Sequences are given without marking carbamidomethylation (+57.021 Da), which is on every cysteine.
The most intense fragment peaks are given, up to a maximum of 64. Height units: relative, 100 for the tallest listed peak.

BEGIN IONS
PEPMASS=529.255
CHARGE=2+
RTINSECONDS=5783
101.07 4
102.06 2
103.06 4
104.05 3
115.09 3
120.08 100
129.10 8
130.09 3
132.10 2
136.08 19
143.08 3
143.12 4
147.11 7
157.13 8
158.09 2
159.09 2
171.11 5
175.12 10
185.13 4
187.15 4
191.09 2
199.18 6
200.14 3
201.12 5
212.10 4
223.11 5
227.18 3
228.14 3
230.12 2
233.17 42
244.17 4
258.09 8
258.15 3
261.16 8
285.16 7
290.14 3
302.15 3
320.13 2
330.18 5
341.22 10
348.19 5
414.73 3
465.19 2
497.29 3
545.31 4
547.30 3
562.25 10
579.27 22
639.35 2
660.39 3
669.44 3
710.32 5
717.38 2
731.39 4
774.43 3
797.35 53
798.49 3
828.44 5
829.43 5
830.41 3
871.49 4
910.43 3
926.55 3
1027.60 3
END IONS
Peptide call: FISMPCFR
How sure: 99%
Chemical formula: C48H72N12O11S2
Theoretical neutral mass: 1056.4885 Da
Backbone bonds with an ion: 5 of 7
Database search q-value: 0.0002
Species: Candida albicans
Neutral mass: 1056.495 Da
Annotation: 104.05 imm(M) | 120.08 imm(F) | 158.09 y1-NH3 | 175.12 y1 | 201.12 int IS | 233.17 a2 | 258.09 int PC | 261.16 b2 | 290.14 y4^2 | 330.18 b3-H2O | 348.19 b3 | 465.19 y3-NH3 | 562.25 y4-NH3 | 579.27 y4 | 710.32 y5 | 797.35 y6 | 910.43 y7
Probably mixed in: IIPWEGLAR (2+), giving 227.18 b2 | 545.31 y5 | 639.35 b5 | 731.39 y6 | 828.44 y7

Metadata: The sample was prepared from Candida albicans. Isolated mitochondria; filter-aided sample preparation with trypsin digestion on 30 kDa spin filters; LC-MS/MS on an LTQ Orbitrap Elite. The sample: material: isolated mitochondria; extract: FASP trypsin digest. The enzyme used for digestion was trypsin. Recorded with HCD fragmentation (instrument: LTQ Orbitrap Elite).